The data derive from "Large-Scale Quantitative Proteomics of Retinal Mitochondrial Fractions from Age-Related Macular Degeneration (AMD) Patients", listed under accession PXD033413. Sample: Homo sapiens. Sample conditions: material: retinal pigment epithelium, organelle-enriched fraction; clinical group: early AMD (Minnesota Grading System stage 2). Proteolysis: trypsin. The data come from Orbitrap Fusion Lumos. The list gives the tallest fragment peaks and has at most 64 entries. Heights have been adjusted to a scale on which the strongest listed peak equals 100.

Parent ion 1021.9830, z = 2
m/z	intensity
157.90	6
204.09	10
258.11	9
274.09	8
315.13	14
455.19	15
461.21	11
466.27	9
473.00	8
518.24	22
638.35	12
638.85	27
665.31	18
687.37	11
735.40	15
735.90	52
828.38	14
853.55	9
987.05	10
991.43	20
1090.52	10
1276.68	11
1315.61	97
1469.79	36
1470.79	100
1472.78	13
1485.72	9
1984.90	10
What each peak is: 461.21 [y4], 518.24 [y5 +G], 665.31 [y6 +F], 828.38 [y7 +Y], 991.43 [y8 +Y], 1090.52 [y9 +V], 1315.61 [y11 +PQ], 1485.72 [y13 +GI]
Candidate peptides:
  QLGSGDGIPQVYYFGPC[+57.0215]GK 0.90
PTMs: carbamidomethylation on C17; Error: -2.6 ppm; Explained intensity: 34%; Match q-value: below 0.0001; Source protein: Casein kinase I isoform gamma-3 (CSNK1G3, Q9Y6M4); Position in protein: 92-110; Measured neutral mass: 2041.951 Da